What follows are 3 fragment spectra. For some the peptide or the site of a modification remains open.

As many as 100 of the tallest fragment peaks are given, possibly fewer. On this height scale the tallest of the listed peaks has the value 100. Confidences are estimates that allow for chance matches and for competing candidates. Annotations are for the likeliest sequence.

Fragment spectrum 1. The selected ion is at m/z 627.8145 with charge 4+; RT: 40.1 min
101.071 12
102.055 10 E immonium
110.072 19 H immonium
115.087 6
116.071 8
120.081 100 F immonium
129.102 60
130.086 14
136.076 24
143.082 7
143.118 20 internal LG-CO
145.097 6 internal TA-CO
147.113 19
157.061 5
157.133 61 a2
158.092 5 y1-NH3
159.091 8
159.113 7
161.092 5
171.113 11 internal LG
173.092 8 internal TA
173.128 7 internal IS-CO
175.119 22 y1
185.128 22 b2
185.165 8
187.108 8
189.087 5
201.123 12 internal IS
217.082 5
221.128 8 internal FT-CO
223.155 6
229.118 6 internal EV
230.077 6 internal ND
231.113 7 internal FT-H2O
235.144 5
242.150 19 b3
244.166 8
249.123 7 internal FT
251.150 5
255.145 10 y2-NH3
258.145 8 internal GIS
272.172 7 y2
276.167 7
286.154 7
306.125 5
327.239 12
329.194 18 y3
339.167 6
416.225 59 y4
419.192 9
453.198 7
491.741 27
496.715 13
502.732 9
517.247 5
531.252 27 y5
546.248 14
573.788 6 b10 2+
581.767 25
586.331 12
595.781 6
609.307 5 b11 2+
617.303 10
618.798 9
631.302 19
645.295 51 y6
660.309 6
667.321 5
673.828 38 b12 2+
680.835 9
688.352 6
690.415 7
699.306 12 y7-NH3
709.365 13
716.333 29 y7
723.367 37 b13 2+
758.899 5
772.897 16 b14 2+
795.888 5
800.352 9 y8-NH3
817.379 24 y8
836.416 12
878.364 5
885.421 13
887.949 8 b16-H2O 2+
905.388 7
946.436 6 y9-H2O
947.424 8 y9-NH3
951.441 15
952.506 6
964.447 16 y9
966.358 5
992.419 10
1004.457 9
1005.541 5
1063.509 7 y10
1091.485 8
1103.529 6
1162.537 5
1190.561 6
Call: ALGISPFHEH[+57.0215]AEVVFTANDSGPR (0.35) or ALGISPFH[+57.0215]EHAEVVFTANDSGPR (0.30) or ALGISPFHE[+57.0215]HAEVVFTANDSGPR (0.05)
Localization is not certain.

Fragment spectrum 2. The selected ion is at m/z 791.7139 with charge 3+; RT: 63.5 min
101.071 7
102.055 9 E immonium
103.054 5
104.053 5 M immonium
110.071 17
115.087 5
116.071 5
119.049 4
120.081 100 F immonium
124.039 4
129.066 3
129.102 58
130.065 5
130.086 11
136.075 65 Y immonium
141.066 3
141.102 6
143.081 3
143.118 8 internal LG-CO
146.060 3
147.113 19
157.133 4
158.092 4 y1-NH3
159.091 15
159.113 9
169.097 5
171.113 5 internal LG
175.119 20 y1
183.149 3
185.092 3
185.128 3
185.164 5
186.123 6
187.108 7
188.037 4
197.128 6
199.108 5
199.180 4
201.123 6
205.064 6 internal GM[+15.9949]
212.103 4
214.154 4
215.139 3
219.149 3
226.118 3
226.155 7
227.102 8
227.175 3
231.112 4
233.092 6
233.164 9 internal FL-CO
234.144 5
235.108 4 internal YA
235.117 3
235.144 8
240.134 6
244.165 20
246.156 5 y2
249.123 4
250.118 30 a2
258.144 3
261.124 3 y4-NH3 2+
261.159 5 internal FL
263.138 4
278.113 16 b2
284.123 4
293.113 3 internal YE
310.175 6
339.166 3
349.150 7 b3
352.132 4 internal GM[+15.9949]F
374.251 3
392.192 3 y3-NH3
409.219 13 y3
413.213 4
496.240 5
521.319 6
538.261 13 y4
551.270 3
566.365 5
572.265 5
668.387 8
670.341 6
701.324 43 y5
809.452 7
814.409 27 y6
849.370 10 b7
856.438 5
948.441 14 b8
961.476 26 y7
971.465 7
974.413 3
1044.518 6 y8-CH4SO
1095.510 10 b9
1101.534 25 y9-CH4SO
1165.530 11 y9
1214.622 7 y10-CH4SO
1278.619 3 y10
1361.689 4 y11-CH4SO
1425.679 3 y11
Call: NYAEAK[+57.0215]DVFLGM[+15.9949]FLYEYAR (0.60) or NYAEAKD[+57.0215]VFLGM[+15.9949]FLYEYAR (0.10)
Localization is not certain.

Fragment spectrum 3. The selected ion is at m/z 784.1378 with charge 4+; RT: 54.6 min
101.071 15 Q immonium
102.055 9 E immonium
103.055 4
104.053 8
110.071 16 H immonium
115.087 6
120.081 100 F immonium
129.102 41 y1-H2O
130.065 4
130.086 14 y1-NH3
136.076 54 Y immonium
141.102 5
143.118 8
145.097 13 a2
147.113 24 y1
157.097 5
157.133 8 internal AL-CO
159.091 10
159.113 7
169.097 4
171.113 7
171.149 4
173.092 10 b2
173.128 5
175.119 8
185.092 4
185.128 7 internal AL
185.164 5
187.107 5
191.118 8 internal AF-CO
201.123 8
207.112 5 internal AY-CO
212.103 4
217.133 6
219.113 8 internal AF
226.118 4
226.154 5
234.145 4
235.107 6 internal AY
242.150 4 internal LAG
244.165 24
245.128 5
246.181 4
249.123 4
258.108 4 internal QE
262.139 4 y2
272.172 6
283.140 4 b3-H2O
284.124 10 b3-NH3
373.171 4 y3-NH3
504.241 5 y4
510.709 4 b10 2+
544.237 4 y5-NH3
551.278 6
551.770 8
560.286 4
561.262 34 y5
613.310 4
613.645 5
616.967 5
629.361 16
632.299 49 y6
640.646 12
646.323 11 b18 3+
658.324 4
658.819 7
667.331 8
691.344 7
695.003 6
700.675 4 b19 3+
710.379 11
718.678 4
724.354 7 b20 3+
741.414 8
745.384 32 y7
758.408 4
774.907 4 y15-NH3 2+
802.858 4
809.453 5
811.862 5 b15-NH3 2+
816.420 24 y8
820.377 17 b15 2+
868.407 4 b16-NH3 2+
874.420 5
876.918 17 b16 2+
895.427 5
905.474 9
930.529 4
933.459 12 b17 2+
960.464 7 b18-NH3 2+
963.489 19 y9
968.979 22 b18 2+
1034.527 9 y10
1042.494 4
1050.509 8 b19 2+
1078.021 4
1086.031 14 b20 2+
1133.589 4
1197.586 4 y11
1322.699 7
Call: TAQEGDHGSHVYTK[+57.0215]ALLAYAFALAGNQDK (0.55) or TAQEGDH[+57.0215]GSHVYTKALLAYAFALAGNQDK (0.05) or TAQEGDHGSH[+57.0215]VYTKALLAYAFALAGNQDK (0.05)
Localization is not certain.

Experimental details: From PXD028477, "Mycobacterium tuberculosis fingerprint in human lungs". The study covers Homo sapiens and Mycobacterium tuberculosis H37Rv. Digestion: trypsin. Source instrument: Q Exactive HF-X.